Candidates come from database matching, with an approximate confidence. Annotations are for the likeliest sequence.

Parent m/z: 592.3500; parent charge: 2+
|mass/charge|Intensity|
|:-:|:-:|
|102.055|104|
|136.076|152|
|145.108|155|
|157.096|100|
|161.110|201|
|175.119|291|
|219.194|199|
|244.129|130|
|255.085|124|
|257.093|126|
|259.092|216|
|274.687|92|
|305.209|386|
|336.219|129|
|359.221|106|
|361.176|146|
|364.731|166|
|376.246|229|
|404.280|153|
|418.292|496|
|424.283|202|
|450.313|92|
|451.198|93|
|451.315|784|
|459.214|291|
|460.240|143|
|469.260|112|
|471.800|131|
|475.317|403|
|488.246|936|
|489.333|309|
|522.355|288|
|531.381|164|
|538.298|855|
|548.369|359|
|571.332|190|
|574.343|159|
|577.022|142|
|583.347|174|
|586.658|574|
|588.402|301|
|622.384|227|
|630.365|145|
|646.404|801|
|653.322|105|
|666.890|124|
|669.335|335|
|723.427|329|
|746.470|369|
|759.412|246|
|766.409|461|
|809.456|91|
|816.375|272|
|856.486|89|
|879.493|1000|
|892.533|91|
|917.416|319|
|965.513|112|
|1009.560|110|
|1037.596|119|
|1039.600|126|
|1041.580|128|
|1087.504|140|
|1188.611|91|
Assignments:
| m/z | ion |
|---|---|
| 136.076 | imm. Y |
| 175.119 | y(1) |
| 305.209 | intact tag |
| 418.292 | b(1) |
| 531.381 | b(2) |
| 538.298 | y(4) |
| 583.347 | prec-H2O++ |
| 646.404 | b(3) |
| 653.322 | y(5) |
| 766.409 | y(6) |
| 809.456 | b(4) |
Putative peptide: [iTRAQ8plex]-LLN[Deamidated]YLSR, fairly high, 90%; or [iTRAQ8plex]-LIN[Deamidated]YISR, very low, 5%
Precursor error: -5.1 ppm
Bond coverage: 5 of 6
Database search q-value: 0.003
Precursor neutral mass: 1182.685 Da
Residues the ladder does not order: L5-S6

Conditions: The sample comes from Phaeodactylum tricornutum. Conditions of this sample: material: cells. The protease here was trypsin. Instrument = LTQ Orbitrap Velos.